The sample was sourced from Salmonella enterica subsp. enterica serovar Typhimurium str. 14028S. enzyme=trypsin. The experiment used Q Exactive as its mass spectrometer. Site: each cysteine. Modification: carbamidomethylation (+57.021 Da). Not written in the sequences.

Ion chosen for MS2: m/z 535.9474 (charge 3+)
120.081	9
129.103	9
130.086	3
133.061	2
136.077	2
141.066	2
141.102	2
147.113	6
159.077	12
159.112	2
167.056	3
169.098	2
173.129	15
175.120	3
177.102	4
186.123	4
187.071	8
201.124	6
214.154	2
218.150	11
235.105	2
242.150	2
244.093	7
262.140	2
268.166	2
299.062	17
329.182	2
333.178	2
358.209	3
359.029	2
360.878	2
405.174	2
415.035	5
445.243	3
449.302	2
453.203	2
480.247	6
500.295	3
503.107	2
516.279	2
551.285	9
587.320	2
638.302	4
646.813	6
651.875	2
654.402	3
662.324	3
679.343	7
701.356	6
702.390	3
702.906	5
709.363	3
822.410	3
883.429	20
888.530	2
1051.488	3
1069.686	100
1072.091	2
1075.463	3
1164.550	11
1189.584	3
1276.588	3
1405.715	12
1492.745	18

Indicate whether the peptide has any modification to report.
No, there is none to report.

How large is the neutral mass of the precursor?
Subtract 1.00728 from the m/z and multiply the result by 3: 1604.820 Da.

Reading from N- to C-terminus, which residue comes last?
K = lysine.

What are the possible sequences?
- ISIQLNDGREFDAK - 99%

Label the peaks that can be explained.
[(147.113, "y1"), (218.150, "y2"), (333.178, "y3"), (480.247, "y4"), (822.410, "y7"), (1051.488, "y9"), (646.813, "y11^2"), (1405.715, "y12"), (1492.745, "y13"), (201.124, "b2"), (129.103, "y1-H2O"), (130.086, "y1-NH3"), (638.302, "y11-NH3^2"), (173.129, "a2"), (329.182, "internal SIQ"), (120.081, "Imm-F")]
Probable co-eluting peptide: DAGFQAFADK (2+, m/z 535.25): b2 187.071, b3 244.093, y2 262.140, y5 551.285, y6 679.343, y8 883.429